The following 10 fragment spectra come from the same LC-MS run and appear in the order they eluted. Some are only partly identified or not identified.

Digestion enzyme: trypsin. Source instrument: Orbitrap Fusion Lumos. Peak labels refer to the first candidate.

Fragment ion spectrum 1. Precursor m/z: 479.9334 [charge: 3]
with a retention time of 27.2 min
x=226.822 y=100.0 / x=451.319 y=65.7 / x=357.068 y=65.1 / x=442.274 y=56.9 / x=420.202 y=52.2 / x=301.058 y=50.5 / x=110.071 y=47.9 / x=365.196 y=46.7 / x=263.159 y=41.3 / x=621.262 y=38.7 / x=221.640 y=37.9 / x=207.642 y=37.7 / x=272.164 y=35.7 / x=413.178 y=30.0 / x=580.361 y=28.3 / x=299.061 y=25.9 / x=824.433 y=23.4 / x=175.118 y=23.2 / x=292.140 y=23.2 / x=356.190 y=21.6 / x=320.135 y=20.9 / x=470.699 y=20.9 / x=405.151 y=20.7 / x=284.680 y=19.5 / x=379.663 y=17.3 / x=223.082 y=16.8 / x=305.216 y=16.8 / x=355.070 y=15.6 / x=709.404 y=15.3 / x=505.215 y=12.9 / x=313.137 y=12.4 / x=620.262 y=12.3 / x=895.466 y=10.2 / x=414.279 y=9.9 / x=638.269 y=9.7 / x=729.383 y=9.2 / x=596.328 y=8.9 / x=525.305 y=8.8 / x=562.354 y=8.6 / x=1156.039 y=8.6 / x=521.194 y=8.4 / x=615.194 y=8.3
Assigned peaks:
  451.319 y1+
  580.361 y2+
  709.404 y3+
  824.433 y4+
  895.466 y5+
  442.274 b1+
  221.640 b1++
  272.164 b2++
  729.383 b4+
  365.196 b4++
  562.354 y2-H2O+
  525.305 b2-H2O+
  263.159 b2-H2O++
  356.190 b4-H2O++
  414.279 a1+
  110.071 Imm-H
  305.216 tag ion
Peptide matches:
#1 [+304.2071]-HTAN[+0.9840]EEK[+304.2071]	0.99

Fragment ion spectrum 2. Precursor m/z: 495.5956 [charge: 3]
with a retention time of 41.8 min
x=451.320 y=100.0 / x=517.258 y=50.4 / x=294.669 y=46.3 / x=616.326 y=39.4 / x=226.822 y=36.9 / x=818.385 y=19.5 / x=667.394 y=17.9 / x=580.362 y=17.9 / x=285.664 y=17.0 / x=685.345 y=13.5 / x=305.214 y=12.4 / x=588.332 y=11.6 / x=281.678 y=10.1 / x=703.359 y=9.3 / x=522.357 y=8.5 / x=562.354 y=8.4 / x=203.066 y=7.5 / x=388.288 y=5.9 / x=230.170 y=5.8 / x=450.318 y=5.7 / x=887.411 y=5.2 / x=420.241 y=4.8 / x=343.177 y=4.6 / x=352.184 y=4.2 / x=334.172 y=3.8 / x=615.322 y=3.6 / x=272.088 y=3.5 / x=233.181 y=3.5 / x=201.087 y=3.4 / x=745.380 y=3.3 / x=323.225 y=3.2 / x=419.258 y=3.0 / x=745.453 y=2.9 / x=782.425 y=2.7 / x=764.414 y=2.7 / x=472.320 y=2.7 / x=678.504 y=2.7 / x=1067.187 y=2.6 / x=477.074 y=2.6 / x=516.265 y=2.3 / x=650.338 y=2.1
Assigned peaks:
  451.320 y1+
  580.362 y2+
  667.394 y3+
  782.425 y4+
  517.258 b2+
  616.326 b3+
  703.359 b4+
  818.385 b5+
  562.354 y2-H2O+
  281.678 y2-H2O++
  764.414 y4-H2O+
  685.345 b4-H2O+
  887.411 b6-H2O+
  588.332 a3+
  203.066 int(SD)
  305.214 tag ion
Peptide matches:
#1 [+304.2071]-N[-17.0265]DVSDSEK[+304.2071]	0.55
#2 none of these	0.45

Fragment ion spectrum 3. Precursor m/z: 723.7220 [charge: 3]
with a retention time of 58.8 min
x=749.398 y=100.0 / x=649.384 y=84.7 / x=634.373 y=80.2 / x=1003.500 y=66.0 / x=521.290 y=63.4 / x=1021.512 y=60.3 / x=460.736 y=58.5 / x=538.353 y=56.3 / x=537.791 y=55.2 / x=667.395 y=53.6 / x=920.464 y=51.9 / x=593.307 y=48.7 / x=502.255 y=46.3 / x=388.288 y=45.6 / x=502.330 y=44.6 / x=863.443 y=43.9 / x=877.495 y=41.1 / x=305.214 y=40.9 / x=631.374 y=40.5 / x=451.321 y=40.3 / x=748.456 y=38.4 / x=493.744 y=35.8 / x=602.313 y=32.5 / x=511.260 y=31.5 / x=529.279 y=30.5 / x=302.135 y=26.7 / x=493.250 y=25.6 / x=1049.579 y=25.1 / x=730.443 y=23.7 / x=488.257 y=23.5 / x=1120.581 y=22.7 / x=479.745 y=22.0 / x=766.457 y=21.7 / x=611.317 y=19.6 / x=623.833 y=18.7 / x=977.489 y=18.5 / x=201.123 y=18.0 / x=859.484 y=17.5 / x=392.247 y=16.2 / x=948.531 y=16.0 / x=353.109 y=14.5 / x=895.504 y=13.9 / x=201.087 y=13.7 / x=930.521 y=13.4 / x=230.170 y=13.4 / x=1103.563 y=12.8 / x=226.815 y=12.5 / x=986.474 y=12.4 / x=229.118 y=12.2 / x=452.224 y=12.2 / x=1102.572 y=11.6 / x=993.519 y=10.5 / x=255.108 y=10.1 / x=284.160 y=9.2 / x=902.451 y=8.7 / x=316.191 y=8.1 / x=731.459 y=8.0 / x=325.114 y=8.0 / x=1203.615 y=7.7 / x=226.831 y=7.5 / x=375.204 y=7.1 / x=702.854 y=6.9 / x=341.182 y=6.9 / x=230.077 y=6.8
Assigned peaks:
  451.321 y1+
  538.353 y2+
  649.384 y3+
  748.456 y4+
  877.495 y5+
  948.531 y6+
  1049.579 y7+
  593.307 y14+++
  392.247 b1+
  521.290 b2+
  634.373 b3+
  749.398 b4+
  863.443 b5+
  920.464 b6+
  1021.512 b7+
  1120.581 b8+
  631.374 y3-H2O+
  316.191 y3-H2O++
  730.443 y4-H2O+
  859.484 y5-H2O+
  930.521 y6-H2O+
  902.451 b6-H2O+
  1003.500 b7-H2O+
  1102.572 b8-H2O+
  1103.563 b8-NH3+
  1203.615 b9-H2O+
  993.519 a7+
  201.087 int(AE)
  201.123 int(TV)
  229.118 int(LD)
  230.077 int(DN)
  302.135 int(TAE)
  305.214 tag ion
Peptide matches:
#1 [+304.2071]-SELDNGTVTAEVE[-18.0106]SK[+304.2071]	0.70
#2 [+304.2071]-SELDNGTVTAE[-18.0106]VESK[+304.2071]	0.15
#3 none of these	0.15
Localization is not certain.

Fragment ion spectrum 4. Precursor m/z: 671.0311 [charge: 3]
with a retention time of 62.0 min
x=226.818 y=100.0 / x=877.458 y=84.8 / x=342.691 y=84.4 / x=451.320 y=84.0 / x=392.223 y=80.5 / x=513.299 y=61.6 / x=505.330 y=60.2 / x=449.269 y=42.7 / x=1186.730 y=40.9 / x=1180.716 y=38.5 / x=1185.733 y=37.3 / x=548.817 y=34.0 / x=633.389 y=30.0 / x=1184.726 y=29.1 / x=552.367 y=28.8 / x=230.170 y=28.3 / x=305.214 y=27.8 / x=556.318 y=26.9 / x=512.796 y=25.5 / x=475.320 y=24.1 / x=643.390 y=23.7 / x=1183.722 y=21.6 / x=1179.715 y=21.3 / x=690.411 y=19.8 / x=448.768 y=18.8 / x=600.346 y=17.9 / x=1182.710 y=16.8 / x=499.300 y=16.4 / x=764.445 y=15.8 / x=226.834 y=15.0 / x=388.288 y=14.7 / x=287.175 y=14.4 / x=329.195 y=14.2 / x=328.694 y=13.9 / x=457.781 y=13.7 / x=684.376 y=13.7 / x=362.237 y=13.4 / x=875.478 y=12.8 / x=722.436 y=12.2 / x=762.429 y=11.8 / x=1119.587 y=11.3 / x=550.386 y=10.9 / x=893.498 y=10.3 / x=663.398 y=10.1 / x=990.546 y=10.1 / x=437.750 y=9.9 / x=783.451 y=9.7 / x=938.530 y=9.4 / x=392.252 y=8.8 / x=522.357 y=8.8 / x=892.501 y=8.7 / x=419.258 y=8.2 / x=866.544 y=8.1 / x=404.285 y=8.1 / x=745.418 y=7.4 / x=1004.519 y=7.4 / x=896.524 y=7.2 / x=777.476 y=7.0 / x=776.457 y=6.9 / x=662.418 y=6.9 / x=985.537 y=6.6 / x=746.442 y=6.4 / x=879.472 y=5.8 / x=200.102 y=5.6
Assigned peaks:
  451.320 y1+
  552.367 y2+
  764.445 y4+
  892.501 y5+
  392.252 b1+
  505.330 b2+
  633.389 b3+
  762.429 b4+
  877.458 b5+
  990.546 b6+
  1119.587 b7+
  663.398 y3-H2O+
  746.442 y4-H2O+
  875.478 y5-NH3+
  437.750 y5-H2O++
  1004.519 y6-NH3+
  305.214 tag ion
Peptide matches:
#1 [+304.2071]-SIQEDLEQT[-18.0106]ETK[+304.2071]	0.50
#2 [+304.2071]-SIQEDLEQTE[-18.0106]TK[+304.2071]	0.35
Localization is not certain.

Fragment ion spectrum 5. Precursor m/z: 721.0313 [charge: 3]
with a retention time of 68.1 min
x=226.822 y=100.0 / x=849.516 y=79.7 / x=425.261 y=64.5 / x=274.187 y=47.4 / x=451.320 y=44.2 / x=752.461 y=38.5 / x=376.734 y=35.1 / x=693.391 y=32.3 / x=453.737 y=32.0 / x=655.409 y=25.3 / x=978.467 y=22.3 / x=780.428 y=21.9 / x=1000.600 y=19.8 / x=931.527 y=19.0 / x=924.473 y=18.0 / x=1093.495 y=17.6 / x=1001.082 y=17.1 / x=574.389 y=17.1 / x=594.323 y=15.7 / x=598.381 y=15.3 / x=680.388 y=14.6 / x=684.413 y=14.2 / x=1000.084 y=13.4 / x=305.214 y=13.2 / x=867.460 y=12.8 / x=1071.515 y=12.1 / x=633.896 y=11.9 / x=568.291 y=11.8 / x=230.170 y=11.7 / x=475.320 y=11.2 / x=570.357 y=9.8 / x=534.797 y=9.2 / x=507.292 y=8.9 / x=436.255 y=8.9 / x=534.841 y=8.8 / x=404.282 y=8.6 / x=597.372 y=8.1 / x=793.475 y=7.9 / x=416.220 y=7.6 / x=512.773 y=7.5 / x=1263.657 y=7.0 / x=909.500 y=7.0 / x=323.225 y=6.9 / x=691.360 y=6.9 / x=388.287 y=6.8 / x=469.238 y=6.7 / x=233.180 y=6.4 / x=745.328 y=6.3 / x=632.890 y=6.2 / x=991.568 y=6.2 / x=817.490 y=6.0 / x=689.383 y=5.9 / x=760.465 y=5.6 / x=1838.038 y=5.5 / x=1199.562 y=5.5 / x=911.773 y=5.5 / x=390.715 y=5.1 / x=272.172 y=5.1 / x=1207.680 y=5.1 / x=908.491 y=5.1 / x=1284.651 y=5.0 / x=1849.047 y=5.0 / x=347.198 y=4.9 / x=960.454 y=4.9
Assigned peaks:
  274.187 y2+
  978.467 y8+
  1093.495 y9+
  404.282 b1+
  475.320 b2+
  574.389 b3+
  760.465 b4+
  817.490 b5+
  931.527 b6+
  534.797 b7++
  691.360 b10++
  469.238 y4-NH3+
  960.454 y8-H2O+
  305.214 tag ion
Peptide matches:
#1 [+304.2071]-VAVWGNHS[+27.9949]PTMYPDVR	0.90

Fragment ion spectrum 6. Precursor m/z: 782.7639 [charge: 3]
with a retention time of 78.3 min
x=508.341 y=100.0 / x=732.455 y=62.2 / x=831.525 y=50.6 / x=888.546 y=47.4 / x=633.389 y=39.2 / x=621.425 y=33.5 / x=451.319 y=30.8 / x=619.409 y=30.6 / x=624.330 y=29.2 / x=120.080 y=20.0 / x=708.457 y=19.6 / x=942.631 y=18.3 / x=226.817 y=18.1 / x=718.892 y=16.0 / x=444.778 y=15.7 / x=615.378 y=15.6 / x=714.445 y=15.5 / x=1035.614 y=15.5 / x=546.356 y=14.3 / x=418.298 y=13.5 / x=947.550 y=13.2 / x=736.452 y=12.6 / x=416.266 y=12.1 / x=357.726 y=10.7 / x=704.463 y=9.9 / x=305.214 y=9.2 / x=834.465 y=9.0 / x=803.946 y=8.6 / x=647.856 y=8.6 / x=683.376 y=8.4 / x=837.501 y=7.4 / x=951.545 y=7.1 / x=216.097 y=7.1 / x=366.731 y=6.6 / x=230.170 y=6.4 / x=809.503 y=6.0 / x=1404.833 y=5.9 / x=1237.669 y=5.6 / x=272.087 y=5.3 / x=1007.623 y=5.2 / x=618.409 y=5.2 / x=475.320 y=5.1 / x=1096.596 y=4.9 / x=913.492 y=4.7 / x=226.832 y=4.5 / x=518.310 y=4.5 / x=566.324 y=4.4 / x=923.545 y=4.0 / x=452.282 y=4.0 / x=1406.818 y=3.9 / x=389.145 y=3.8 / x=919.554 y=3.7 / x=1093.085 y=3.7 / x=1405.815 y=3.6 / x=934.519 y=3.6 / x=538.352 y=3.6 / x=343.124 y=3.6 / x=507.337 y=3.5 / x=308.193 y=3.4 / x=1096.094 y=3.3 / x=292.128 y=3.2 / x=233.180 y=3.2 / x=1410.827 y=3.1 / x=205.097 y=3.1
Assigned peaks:
  451.319 y1+
  508.341 y2+
  621.425 y3+
  736.452 y4+
  837.501 y5+
  951.545 y6+
  418.298 b1+
  475.320 b2+
  546.356 b3+
  633.389 b4+
  732.455 b5+
  831.525 b6+
  888.546 b7+
  1035.614 b8+
  1237.669 b10+
  934.519 y6-NH3+
  615.378 b4-H2O+
  714.445 b5-H2O+
  704.463 a5+
  1007.623 a8+
  205.097 int(GF)
  216.097 int(NT)
  292.128 int(GFS)
  120.080 Imm-F
  305.214 tag ion
Peptide matches:
#1 [+304.2071]-LGASVVGFSDSANTS[+27.9949]LGK[+304.2071]	0.45
#2 [+304.2071]-LGASVVGFSDSANT[+27.9949]SLGK[+304.2071]	0.30
#3 [+304.2071]-LGASVVGFSDS[+27.9949]ANTSLGK[+304.2071]	0.10
#4 none of these	0.15
Localization is not certain.

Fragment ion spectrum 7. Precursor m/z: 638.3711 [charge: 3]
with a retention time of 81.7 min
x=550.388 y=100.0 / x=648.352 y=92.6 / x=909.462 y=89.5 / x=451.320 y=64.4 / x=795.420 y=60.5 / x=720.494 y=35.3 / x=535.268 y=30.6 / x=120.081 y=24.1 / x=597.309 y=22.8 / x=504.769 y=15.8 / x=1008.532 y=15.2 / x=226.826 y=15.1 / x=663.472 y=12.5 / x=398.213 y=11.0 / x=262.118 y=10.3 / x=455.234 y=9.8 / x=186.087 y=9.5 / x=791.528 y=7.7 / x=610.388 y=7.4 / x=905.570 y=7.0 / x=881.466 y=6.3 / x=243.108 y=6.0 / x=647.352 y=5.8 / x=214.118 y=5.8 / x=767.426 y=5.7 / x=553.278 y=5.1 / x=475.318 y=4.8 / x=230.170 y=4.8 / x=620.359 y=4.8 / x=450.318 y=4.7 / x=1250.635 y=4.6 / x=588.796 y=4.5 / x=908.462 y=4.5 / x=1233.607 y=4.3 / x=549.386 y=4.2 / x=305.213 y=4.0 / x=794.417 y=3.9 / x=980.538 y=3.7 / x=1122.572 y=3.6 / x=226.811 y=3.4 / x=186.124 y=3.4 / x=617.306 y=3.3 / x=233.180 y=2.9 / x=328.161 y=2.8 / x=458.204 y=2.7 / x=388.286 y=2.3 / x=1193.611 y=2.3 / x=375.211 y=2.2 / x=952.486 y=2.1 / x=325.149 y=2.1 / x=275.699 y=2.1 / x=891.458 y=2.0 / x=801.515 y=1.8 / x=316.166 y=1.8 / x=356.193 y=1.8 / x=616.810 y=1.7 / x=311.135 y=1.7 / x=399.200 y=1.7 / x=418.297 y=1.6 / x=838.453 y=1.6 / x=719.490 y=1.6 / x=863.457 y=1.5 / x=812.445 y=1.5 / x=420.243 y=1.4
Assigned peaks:
  451.320 y1+
  550.388 y2+
  275.699 y2++
  663.472 y3+
  720.494 y4+
  791.528 y5+
  905.570 y6+
  420.243 b1+
  535.268 b2+
  648.352 b3+
  795.420 b4+
  909.462 b5+
  1008.532 b6+
  1122.572 b7+
  1193.611 b8+
  1250.635 b9+
  891.458 b5-H2O+
  1233.607 b9-NH3+
  620.359 a3+
  767.426 a4+
  881.466 a5+
  980.538 a6+
  186.087 int(NA)
  186.124 int(NV-CO)
  214.118 int(NV)
  243.108 int(NAG)
  262.118 int(FN)
  328.161 int(NVN)
  356.193 int(NAGI)
  399.200 int(NVNA)
  120.081 Imm-F
  305.213 tag ion
Peptide matches:
#1 [+304.2071]-S[+27.9949]DLFNVNAGIVK[+304.2071]	0.90

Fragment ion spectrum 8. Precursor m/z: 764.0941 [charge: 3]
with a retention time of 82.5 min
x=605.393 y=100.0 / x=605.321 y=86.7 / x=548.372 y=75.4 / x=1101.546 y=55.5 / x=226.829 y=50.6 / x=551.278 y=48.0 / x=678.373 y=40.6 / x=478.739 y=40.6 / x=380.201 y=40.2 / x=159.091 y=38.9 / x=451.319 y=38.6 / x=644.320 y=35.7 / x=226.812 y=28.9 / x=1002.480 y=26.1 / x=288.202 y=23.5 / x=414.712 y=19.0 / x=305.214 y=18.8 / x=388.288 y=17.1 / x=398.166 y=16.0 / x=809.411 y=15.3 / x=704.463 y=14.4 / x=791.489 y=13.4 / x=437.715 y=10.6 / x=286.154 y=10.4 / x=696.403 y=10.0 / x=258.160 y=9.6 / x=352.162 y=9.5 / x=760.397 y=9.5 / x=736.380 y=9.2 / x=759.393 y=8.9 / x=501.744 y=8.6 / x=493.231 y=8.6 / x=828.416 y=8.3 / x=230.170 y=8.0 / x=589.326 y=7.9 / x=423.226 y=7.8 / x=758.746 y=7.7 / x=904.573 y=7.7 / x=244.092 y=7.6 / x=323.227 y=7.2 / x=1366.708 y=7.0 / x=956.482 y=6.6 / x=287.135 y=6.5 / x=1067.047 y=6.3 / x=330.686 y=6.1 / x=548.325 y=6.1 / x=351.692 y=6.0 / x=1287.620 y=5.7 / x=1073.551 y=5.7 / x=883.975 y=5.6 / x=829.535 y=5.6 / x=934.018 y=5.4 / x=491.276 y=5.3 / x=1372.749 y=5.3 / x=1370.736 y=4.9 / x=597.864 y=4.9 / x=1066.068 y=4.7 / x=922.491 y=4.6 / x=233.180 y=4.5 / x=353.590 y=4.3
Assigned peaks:
  451.319 y1+
  548.372 y2+
  605.393 y3+
  704.463 y4+
  791.489 y5+
  904.573 y6+
  491.276 b2+
  605.321 b3+
  759.393 b5+
  1002.480 b7+
  1101.546 b8+
  1287.620 b9+
  1073.551 a8+
  244.092 int(S[+27.9949]Q)
  258.160 int(VW-CO)
  286.154 int(VW)
  398.166 int(PGS[+27.9949]Q)
  159.091 Imm-W
  305.214 tag ion
Peptide matches:
#1 [+304.2071]-DANPGS[+27.9949]QVWVLSVGPK[+304.2071]	0.85
#2 none of these	0.15

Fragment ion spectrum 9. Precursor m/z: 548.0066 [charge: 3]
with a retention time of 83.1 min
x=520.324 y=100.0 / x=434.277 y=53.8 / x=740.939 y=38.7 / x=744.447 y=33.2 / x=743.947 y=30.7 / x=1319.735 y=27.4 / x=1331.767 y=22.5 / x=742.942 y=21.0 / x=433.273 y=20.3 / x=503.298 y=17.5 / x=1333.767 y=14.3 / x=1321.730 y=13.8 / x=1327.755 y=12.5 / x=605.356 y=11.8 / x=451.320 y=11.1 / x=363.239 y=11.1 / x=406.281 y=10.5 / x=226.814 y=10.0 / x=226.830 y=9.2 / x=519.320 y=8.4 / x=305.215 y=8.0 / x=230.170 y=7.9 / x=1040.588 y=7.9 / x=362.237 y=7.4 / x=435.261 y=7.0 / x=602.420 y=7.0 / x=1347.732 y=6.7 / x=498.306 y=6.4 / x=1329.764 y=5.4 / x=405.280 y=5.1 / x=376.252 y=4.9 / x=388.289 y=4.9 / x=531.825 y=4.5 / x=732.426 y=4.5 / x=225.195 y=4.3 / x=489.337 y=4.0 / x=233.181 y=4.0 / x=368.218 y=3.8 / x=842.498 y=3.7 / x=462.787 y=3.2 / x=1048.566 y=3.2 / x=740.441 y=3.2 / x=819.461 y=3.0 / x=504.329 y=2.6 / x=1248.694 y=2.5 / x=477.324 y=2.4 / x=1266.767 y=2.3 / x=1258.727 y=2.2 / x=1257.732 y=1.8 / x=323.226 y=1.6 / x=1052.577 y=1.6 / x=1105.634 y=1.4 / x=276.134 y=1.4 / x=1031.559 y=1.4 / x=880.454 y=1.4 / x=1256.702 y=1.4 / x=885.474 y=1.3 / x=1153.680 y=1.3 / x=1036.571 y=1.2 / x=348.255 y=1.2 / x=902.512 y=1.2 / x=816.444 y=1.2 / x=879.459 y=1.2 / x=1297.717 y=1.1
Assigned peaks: none made
Peptide matches: not identified

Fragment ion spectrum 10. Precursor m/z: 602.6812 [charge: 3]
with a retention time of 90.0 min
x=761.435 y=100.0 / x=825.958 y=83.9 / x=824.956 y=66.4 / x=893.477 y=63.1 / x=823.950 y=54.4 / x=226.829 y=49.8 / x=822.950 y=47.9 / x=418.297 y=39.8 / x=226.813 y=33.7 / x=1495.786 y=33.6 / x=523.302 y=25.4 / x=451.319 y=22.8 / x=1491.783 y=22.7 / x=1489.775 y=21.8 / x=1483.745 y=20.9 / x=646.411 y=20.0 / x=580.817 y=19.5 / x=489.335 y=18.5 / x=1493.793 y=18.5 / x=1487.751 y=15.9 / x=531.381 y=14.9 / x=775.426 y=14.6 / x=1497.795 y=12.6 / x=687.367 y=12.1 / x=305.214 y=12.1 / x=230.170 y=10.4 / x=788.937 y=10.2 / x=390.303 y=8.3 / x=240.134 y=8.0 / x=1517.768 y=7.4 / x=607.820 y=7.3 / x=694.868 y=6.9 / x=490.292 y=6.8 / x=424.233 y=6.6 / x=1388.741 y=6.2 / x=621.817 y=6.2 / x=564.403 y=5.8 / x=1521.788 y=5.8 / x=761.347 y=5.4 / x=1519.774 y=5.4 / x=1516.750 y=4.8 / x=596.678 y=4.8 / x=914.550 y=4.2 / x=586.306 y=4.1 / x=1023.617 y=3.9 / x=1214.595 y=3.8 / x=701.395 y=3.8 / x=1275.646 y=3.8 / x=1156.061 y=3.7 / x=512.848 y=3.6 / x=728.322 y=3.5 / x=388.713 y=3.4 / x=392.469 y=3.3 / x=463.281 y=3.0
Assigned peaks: none made
Peptide matches: no reliable match